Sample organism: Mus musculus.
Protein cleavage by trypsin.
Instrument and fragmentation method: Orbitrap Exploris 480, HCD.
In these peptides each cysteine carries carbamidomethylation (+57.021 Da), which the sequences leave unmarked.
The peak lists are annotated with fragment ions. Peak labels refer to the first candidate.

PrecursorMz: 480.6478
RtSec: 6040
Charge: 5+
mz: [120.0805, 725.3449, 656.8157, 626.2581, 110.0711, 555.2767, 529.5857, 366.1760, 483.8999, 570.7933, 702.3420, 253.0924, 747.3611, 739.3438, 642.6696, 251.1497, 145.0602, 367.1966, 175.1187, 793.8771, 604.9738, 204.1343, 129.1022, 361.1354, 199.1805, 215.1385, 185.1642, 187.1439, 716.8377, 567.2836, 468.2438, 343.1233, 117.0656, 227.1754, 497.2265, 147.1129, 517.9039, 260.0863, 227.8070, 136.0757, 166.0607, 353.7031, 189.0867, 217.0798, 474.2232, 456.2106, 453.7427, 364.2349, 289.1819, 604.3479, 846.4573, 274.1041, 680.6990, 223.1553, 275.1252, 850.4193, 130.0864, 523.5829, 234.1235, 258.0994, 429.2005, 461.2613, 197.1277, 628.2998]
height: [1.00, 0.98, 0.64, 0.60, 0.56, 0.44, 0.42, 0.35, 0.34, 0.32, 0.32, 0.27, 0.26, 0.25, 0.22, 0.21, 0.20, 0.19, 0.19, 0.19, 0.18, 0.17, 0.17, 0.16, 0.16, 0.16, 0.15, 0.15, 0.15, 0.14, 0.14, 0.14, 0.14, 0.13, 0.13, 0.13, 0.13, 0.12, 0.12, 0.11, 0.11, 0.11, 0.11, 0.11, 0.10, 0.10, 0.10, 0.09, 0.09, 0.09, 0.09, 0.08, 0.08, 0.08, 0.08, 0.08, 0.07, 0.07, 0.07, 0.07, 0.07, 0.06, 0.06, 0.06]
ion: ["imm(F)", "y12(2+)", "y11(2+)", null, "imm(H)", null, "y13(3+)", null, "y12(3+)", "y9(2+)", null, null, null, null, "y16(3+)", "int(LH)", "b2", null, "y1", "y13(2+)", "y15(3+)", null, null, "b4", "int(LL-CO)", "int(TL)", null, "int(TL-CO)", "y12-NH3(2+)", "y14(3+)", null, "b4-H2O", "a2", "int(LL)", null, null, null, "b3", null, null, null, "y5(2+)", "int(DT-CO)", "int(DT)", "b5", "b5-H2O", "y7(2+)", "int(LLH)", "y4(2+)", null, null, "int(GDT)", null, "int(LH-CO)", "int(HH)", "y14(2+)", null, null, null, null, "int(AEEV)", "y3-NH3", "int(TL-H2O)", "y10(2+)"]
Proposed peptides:
1. SGDTLLLLHHGDFSAEEVFRR 0.99
Mods: none
Formula: C106H163N31O33
Calculated monoisotopic mass: 2398.2030 Da
Precursor error: -0.1 ppm
Explained intensity: 64%
Bond coverage: 15 of 20
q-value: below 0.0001
Protein: Transmembrane protein 43 (Tmem43, Q9DBS1)
Protein positions: 279-299
Taxon: Mus musculus
Stretches of unproven order: S1-G2, F13-S14, A15-E16, V18-R20
Probable second peptide in the scan: DHIMEIFSTYGK (3+), giving y1 147.1129; y2 204.1343; b2 253.0924; b3 366.1760; y3 367.1966; y4 468.2438; y5 555.2767; b5 626.2581; y6 702.3420; b6 739.3438